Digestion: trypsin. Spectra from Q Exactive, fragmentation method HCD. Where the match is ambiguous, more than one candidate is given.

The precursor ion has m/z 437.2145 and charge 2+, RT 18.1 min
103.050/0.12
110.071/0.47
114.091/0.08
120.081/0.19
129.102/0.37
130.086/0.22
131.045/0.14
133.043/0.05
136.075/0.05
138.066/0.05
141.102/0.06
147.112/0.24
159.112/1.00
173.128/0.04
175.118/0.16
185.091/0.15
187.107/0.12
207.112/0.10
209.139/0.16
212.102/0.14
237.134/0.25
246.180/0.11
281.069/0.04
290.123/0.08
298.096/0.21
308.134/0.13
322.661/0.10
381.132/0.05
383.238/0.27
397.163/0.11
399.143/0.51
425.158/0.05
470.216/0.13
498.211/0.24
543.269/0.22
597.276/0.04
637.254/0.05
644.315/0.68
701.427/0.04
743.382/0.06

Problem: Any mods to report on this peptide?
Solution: Yes. To be listed: carbamylation on the N-terminus and carbamidomethylation on C4.

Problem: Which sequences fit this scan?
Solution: [Carbamyl]-SVTC[Carbamidomethyl]HVK
Match confidence: 90%

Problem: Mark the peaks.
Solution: 147.112 (y1+ +K) | 246.180 (y2+ +V) | 383.238 (y3+ +H) | 543.269 (y4+ +C[Carbamidomethyl]) | 644.315 (y5+ +T) | 322.661 (y5++) | 743.382 (y6+ +V) | 131.045 (b1+ +[Carbamyl]-S) | 129.102 (y1-H2O+) | 130.086 (y1-NH3+) | 212.102 (b2-H2O+) | 103.050 (a1+) | 381.132 (int. TC[Carbamidomethyl]H-H2O) | 397.163 (int. C[Carbamidomethyl]HV) | 399.143 (int. TC[Carbamidomethyl]H) | 498.211 (int. VTC[Carbamidomethyl]H) | 110.071 (immonium H) | 133.043 (immonium C(cam))

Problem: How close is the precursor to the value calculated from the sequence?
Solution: A theoretical m/z of 437.2160 puts the error at -3.4 ppm.